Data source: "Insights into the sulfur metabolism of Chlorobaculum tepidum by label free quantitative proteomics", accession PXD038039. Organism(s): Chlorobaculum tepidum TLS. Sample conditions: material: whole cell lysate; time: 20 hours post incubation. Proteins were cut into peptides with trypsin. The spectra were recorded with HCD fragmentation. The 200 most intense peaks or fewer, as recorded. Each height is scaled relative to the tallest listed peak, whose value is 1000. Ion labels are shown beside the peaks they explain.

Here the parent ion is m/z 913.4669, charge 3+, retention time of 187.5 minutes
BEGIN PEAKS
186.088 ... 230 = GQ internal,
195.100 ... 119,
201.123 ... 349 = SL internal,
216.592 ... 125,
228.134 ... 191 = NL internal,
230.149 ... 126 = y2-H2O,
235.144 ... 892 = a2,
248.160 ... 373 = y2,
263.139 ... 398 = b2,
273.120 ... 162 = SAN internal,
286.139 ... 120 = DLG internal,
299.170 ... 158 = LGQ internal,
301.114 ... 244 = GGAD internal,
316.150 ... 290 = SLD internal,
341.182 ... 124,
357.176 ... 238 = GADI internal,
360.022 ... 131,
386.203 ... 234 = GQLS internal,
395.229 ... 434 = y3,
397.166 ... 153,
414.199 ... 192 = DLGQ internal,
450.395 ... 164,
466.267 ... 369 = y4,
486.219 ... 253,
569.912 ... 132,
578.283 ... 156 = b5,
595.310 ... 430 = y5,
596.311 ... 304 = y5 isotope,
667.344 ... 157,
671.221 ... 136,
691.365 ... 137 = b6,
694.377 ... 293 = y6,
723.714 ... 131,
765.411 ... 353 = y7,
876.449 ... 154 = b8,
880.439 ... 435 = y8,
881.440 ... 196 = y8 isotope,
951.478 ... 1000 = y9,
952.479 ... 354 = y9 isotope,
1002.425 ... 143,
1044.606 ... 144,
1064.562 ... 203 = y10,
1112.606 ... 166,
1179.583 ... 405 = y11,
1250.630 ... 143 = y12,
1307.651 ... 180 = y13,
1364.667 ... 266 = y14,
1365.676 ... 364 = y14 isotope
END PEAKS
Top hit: YVSLDLGQLSANLGGADIADAVEAFTK
ID confidence: 99%
Modified residues: none | Elemental formula: C121H192N30O42 | Monoisotopic mass: 2737.3810 Da | Precursor error: -0.8 ppm | Explained intensity: 83% | Bond coverage: 17 of 26 | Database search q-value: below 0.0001 | From protein: CRISPR-associated protein, CT1975 family (CT1975, Q8KB23) | Organism: Chlorobaculum tepidum